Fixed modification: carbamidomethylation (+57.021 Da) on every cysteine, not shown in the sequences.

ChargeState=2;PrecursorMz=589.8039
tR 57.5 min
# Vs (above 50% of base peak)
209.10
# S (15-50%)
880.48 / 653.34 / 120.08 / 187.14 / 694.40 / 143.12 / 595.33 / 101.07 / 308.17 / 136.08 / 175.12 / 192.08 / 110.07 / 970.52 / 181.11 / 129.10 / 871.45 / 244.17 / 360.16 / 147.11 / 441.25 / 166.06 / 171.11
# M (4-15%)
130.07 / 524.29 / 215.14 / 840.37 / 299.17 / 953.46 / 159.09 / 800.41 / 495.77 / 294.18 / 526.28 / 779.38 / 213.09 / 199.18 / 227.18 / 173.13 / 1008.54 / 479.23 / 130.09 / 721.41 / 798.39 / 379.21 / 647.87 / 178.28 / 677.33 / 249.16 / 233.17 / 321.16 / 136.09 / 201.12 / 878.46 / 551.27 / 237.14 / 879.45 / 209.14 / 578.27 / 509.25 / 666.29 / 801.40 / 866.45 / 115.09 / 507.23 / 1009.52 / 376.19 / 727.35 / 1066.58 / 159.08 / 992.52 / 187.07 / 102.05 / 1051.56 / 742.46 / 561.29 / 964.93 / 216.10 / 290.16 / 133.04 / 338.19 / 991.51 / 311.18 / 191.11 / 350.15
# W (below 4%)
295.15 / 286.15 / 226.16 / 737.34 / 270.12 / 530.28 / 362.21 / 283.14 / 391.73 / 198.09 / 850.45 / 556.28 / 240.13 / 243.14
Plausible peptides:
  AHVAFPDFFK, probability 0.99
Bonds covered: 8 of 9; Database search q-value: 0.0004; Protein: Sucrase-isomaltase, intestinal isoform X1 (SI, A0A6J2CFE6); Species: Zalophus californianus; Precursor neutral mass: 1177.593 Da; Residues whose order the peaks leave open: A1-H2
Peaks accounted for: 110.07 imm. H, 120.08 imm. F, 129.10 y1-H2O, 130.09 y1-NH3, 147.11 y1, 181.11 a2, 209.10 b2, 290.16 b3-H2O, 294.18 y2, 308.17 b3, 360.16 int FPD, 379.21 b4, 441.25 y3, 507.23 int FPDF, 526.28 b5, 556.28 y4, 653.34 y5, 800.41 y6, 871.45 y7, 970.52 y8

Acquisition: Sample from Zalophus californianus. Re-analysis of undepleted plasma from California sea lions with or without chronic domoic acid toxicosis, to find candidate protein markers of the disease. 31 plasma samples (14 with toxicosis, 17 without) were analysed in randomized order by label-free shotgun proteomics, with a pooled sample as technical replicate. Recorded for this sample: material: plasma, undepleted. Protease: trypsin. Instrument of acquisition: Orbitrap Fusion Lumos.